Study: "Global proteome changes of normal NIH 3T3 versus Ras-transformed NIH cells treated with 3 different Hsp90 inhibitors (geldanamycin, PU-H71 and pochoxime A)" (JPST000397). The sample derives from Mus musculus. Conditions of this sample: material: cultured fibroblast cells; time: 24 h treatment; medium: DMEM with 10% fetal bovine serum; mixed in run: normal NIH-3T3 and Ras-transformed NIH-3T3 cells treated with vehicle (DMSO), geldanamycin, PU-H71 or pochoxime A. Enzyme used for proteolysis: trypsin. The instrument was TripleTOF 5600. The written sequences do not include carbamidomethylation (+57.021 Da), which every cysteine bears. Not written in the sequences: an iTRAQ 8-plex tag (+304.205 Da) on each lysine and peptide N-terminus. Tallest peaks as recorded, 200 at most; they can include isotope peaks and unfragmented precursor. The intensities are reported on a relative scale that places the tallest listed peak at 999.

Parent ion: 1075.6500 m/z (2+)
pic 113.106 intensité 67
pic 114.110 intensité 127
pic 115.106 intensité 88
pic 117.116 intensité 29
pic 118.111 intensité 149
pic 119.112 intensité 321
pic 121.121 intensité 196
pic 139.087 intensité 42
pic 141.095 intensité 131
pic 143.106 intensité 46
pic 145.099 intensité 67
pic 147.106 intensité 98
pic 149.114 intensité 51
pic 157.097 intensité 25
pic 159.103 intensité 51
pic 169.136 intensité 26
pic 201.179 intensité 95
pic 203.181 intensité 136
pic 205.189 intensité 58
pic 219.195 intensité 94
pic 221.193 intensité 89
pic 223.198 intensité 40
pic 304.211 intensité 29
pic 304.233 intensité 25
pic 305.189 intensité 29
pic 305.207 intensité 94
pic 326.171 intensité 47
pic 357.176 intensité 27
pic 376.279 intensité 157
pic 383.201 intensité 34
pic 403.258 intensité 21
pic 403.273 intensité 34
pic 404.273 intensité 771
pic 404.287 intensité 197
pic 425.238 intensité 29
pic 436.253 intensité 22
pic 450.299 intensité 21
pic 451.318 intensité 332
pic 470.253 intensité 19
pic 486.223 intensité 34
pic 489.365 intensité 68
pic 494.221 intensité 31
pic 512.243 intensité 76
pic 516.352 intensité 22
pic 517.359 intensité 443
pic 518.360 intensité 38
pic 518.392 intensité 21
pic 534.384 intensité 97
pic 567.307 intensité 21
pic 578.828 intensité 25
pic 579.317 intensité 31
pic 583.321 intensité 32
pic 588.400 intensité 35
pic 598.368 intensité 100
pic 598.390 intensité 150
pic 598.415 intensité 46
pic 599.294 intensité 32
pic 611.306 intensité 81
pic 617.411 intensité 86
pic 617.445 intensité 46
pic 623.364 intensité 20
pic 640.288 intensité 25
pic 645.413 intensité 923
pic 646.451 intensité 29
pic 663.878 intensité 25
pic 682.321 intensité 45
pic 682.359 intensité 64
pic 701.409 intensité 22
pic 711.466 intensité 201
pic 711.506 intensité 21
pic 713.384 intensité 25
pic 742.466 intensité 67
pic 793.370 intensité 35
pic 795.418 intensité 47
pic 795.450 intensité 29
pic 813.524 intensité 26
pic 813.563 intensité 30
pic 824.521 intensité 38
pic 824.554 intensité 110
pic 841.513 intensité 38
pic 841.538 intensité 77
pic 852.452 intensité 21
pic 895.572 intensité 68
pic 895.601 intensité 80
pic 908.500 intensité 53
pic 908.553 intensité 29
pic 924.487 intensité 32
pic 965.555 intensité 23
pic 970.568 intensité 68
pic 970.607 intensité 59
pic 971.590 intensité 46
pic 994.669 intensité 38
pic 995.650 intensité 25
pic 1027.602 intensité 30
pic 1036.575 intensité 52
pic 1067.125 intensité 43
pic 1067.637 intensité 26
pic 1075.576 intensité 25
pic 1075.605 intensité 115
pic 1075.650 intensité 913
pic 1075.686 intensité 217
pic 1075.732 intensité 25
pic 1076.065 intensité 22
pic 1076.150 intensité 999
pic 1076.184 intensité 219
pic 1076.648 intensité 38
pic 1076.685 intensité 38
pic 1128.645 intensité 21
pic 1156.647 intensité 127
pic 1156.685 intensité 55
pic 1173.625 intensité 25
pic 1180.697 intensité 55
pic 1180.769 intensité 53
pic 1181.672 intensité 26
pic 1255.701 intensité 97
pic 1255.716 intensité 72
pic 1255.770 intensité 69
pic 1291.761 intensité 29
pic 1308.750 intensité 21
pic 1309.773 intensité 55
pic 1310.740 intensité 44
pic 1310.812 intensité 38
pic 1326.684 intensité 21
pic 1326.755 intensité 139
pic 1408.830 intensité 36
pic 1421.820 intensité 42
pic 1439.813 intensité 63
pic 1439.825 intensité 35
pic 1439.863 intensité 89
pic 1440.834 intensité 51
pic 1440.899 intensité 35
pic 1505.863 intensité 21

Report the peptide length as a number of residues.
The peptide has 14 residues.

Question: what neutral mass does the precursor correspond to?
The expression (m/z − 1.00728) × 2 evaluates to 2149.285 Da.

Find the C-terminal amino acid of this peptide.
Lysine, written K.

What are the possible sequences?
{"VLQPVEGEVAILFK": "99%"}

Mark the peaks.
{"113.106": "reporter ion", "114.110": "reporter ion", "115.106": "reporter ion", "117.116": "reporter ion", "118.111": "reporter ion", "119.112": "reporter ion", "121.121": "reporter ion", "326.171": "internal PVE", "357.176": "internal GEVA", "376.279": "a1", "404.287": "b1", "451.318": "y1", "489.365": "a2", "517.359": "b2", "518.360": "b2+i", "598.390": "y2", "645.413": "b3", "711.466": "y3", "742.466": "b4", "824.521": "b5-NH3", "824.554": "y4", "841.538": "b5", "895.601": "y5", "970.568": "b6", "994.669": "y6", "1027.602": "b7", "1067.125": "precursor-NH3^2", "1075.650": "precursor^2", "1128.645": "a8", "1156.647": "b8", "1180.697": "y8", "1255.716": "b9", "1291.761": "y9-H2O", "1308.750": "b10-H2O", "1309.773": "y9", "1326.755": "b10", "1408.830": "y10", "1421.820": "b11-H2O", "1439.825": "b11", "1440.834": "b11+i", "1505.863": "y11"}